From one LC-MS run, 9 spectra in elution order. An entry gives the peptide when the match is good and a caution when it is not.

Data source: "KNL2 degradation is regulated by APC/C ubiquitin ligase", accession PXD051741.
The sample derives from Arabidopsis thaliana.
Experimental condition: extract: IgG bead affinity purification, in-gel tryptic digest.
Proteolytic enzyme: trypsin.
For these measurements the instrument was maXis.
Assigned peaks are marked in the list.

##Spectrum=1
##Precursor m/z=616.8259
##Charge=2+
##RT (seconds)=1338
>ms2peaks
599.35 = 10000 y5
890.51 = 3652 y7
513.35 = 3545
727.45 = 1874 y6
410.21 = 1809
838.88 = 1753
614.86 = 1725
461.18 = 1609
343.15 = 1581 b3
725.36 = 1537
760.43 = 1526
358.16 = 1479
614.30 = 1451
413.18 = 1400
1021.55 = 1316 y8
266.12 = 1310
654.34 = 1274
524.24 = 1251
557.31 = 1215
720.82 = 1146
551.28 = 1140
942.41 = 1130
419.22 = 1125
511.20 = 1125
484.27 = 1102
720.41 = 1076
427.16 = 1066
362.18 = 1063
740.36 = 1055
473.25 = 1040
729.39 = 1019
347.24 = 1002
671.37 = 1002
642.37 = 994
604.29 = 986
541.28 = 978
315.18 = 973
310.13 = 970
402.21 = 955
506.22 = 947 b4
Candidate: PNMYKPVVER (75%); else other (25%)

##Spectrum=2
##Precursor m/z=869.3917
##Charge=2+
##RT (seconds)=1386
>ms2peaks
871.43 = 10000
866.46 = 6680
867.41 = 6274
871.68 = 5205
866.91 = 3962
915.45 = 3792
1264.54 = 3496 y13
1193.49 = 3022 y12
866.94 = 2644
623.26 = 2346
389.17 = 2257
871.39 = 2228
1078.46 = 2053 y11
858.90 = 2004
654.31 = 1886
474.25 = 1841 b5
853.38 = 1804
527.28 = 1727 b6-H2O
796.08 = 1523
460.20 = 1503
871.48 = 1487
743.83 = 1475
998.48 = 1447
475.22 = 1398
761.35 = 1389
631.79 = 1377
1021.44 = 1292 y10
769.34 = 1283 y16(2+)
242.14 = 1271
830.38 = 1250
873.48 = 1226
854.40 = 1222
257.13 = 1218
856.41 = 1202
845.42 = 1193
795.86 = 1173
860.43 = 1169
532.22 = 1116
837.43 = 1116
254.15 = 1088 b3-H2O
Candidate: VTATTADGNN[Deamidated]AVDDGTSK (30%); else VTATTADGN[Deamidated]NAVDDGTSK (25%); else other (45%)

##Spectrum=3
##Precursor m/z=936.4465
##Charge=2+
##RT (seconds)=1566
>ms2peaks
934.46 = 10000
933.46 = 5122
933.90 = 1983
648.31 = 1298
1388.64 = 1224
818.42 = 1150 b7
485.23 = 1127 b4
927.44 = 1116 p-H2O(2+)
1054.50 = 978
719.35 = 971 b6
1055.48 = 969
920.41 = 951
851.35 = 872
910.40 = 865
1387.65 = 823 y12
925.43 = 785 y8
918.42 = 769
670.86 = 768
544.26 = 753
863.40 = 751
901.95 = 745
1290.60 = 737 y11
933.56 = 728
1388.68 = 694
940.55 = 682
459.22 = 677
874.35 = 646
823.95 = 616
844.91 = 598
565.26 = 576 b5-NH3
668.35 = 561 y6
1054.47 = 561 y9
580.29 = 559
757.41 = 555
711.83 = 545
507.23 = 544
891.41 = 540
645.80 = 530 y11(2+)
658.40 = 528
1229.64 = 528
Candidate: VQEQPHVEQESAFSTR (75%); else other (25%)

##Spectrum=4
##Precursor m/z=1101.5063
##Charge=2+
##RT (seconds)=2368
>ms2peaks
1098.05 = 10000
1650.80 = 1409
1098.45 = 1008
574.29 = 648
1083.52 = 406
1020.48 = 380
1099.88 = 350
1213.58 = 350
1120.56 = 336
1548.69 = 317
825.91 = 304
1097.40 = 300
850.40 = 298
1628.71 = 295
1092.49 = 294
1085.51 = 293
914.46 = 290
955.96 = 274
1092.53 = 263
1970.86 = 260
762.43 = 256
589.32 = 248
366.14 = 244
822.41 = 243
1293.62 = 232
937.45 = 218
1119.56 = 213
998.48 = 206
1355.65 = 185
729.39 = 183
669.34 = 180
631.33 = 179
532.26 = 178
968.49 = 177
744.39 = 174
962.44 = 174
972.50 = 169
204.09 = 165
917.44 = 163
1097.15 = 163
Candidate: unassigned

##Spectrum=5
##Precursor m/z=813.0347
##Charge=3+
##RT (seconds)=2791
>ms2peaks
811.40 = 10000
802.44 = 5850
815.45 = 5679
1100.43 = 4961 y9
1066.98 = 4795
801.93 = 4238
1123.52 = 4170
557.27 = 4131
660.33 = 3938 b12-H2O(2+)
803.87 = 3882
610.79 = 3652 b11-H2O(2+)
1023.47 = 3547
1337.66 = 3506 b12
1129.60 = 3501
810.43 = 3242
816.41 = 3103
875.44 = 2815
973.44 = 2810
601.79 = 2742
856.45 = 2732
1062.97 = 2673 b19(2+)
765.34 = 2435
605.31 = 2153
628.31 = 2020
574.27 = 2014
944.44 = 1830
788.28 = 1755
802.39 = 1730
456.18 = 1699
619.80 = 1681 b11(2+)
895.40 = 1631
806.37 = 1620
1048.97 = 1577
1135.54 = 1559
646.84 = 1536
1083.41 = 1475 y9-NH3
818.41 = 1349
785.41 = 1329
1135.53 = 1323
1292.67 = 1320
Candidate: FHQHLVSNSTSVPEDNSMNFF (60%); else other (40%)

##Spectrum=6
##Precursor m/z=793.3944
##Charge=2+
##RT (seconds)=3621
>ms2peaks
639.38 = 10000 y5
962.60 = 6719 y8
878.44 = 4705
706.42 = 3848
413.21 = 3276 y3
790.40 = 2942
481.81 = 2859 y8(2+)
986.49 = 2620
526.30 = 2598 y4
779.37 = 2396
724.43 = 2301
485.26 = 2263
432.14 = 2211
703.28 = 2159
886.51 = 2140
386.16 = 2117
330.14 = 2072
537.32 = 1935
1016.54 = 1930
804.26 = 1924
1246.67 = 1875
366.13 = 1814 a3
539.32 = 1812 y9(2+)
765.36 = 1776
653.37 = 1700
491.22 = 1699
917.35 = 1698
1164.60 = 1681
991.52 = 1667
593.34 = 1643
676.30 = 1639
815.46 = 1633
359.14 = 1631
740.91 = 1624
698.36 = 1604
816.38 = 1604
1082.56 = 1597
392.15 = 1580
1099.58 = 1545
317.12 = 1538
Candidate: C[Trioxidation]ELDDPLILIHEK (85%); else other (15%)
Error: +2.3 ppm

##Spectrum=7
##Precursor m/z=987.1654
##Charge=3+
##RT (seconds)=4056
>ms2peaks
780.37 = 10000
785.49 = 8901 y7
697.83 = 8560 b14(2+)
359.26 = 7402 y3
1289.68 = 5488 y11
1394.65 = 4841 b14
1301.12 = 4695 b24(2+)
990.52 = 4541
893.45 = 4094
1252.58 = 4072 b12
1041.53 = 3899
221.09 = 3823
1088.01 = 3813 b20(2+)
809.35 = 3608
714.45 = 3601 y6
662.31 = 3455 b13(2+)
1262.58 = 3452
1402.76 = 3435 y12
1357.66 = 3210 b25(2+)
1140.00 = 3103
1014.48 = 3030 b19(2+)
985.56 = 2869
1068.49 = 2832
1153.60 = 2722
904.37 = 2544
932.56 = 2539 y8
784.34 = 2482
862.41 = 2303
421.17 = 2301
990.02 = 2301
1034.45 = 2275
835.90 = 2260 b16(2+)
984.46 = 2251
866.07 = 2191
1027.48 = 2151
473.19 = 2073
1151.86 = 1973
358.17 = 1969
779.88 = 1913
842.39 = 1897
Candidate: DDINSAHSLGLEAAYIN[Deamidated]QNFAQQVLVK (60%); else DDINSAHSLGLEAAYINQN[Deamidated]FAQQVLVK (25%); else DDINSAHSLGLEAAYINQ[Deamidated]NFAQQVLVK (5%)

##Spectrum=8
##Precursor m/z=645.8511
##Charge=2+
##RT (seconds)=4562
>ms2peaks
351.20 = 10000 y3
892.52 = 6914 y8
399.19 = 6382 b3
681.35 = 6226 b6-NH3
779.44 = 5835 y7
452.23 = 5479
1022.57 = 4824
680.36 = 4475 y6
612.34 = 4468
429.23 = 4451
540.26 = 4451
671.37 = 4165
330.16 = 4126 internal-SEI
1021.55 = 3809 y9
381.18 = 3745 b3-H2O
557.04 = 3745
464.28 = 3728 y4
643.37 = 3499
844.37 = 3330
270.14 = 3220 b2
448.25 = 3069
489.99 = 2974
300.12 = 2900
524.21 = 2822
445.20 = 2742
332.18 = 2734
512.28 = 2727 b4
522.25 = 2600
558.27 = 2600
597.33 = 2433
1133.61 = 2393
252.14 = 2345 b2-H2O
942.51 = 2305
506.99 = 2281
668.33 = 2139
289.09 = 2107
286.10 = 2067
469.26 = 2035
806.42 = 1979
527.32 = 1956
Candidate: [Acetyl]-VQEIVSEIFGK (85%); else other (15%)
Error: +0.7 ppm

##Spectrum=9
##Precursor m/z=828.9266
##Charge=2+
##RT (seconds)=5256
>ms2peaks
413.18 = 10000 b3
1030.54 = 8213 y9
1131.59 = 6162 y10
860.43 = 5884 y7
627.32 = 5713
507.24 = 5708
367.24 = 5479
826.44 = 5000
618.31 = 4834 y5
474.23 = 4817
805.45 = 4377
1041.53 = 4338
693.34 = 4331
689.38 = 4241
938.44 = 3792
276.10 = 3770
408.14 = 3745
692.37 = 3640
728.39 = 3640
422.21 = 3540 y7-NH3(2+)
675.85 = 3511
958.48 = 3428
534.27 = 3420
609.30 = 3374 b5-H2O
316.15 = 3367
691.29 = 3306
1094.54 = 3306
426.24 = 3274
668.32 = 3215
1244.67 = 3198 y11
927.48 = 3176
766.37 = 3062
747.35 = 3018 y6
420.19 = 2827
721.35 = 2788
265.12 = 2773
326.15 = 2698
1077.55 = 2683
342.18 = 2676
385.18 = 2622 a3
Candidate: [Delta:H(2)C(2)]-EAWLTGILEDLDQK (40%); else other (60%)